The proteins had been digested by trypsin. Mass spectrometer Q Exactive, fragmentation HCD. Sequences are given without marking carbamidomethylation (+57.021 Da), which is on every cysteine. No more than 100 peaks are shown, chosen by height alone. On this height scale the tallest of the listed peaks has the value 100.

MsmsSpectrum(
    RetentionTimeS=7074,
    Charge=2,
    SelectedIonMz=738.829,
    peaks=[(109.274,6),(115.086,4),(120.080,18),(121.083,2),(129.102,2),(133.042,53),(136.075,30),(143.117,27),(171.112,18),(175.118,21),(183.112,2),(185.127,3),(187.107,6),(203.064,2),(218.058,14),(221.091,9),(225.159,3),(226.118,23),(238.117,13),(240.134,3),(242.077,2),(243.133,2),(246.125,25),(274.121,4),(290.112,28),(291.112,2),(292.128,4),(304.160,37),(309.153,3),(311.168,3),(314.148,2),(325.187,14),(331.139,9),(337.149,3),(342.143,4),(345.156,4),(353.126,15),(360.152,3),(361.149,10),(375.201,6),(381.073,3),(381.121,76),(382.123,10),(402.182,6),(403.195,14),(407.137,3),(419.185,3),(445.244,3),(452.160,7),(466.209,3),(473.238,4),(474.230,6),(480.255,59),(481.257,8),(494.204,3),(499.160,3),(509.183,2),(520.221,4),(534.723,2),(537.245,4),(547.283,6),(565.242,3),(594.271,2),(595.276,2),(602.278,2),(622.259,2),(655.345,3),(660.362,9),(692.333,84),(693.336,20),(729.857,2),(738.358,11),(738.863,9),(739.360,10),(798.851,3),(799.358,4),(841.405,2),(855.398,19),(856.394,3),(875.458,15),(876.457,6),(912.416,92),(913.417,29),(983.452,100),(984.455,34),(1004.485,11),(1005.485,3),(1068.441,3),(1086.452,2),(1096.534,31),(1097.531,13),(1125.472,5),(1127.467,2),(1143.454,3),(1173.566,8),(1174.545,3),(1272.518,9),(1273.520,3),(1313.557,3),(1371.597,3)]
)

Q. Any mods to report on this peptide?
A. Negative.

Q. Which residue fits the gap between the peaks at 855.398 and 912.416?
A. Measured gap 57.018 versus residue mass 57.021: a match to glycine (G).

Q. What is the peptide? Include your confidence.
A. YGCIAGYPDGTFR, probability 0.99

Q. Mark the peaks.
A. y9 983.452, y8 912.416, y6 692.333, b3 381.121, y4 480.255, Imm-C(cam) 133.042, y9 13C 984.455, y10 1096.534, Imm-Y 136.075, y8 13C 913.417, int. CI-CO 246.125, y1 175.118, y6 13C 693.336, y7 855.398, Imm-F 120.080, a3 353.126, int. GC 218.058, y10 13C 1097.531, b3 13C 382.123, b2 221.091, int. GCI 331.139, y4 13C 481.257, int. CIA 345.156, int. CI 274.121, a5 537.245, int. AGY 292.128, a4 466.209, y7 13C 856.394, int. IA 185.127, b5 565.242, b4 494.204, a6 594.271, Imm-F 13C 121.083, b6 622.259